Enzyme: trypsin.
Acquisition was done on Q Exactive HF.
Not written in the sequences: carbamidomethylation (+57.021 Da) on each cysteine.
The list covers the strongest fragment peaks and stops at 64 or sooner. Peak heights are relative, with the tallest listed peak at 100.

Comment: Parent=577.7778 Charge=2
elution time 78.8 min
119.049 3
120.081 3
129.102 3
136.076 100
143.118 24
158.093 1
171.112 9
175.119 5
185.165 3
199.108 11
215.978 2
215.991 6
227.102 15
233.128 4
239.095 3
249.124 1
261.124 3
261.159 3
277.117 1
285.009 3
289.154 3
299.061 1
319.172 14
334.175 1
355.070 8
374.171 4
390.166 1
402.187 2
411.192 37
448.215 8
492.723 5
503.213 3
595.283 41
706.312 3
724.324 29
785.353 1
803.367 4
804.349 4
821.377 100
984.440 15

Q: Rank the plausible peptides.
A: GIYPEFEGSR (0.99)

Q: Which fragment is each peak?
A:
| m/z | ion |
|---|---|
| 175.119 | y1 |
| 319.172 | y3 |
| 448.215 | y4 |
| 595.283 | y5 |
| 724.324 | y6 |
| 821.377 | y7 |
| 411.192 | y7++ |
| 984.440 | y8 |
| 492.723 | y8++ |
| 171.112 | b2 |
| 334.175 | b3 |
| 158.093 | y1-NH3 |
| 706.312 | y6-H2O |
| 803.367 | y7-H2O |
| 804.349 | y7-NH3 |
| 402.187 | y7-H2O++ |
| 143.118 | a2 |
| 199.108 | int PE-CO |
| 227.102 | int PE |
| 233.128 | int YP-CO |
| 249.124 | int EF-CO |
| 261.124 | int YP |
| 277.117 | int EF |
| 374.171 | int PEF |
| 390.166 | int YPE |
| 503.213 | int PEFE |
| 120.081 | Imm-F |
| 136.076 | Imm-Y |

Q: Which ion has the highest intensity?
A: m/z 821.377, ion y7, the last 7 residues (PEFEGSR), charge 1+.

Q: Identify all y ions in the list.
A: y1, y3, y4, y5, y6, y7 and y8.

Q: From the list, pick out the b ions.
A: b2 and b3.